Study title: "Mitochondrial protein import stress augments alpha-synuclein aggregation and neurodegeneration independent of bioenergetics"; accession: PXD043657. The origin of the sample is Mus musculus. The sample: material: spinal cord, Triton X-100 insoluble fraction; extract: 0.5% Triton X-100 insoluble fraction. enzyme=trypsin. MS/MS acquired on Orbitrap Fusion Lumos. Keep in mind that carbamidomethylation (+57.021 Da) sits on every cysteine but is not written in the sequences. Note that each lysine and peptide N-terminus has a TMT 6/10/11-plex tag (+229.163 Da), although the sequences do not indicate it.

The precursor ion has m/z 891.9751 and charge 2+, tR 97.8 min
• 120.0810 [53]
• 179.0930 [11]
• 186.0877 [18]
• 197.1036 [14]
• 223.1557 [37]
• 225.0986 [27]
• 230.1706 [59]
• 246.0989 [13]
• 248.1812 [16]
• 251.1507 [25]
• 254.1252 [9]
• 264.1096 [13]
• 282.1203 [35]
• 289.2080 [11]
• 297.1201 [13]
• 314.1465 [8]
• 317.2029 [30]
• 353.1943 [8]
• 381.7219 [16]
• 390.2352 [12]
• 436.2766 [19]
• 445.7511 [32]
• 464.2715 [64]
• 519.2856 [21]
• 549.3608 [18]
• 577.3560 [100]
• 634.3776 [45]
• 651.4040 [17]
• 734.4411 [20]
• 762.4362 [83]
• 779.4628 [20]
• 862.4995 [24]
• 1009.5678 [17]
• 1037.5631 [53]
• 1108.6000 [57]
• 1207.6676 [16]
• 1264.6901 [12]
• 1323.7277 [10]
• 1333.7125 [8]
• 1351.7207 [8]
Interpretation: SFIGQQFAVGSHIY, probability 99%
Modified residues: only the fixed ones | Elemental formula: C81[13C]4H124N19[15N]O22 | Calculated monoisotopic mass: 1781.9304 Da | Share of listed intensity explained: 80% | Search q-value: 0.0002 | From protein: Phosphoglucomutase-like protein 5 (Pgm5, Q8BZF8) | Location: 458-471 | Species: Mus musculus | Precursor neutral mass: 1781.936 Da | Specificity: one end was not made by the enzyme | Stretches of unproven order: Q6-F7, H12-Y14
Ion assignments: 120.08 [immonium F]; 186.09 [int. GQ]; 197.10 [int. SH-CO]; 223.16 [int. HI-CO]; 225.10 [int. SH]; 230.17 [cleaved tag]; 251.15 [int. HI]; 264.11 [int. GSH-H2O]; 282.12 [int. GSH]; 289.21 [a1]; 314.15 [int. GQQ]; 317.20 [b1]; 436.28 [a2]; 464.27 [b2]; 549.36 [a3]; 577.36 [b3]; 634.38 [b4]; 734.44 [a5]; 762.44 [b5]; 1009.57 [a7]; 1037.56 [b7]; 1108.60 [b8]; 1207.67 [b9]; 1264.69 [b10]; 1323.73 [a11]; 1333.71 [b11-H2O]; 1351.72 [b11]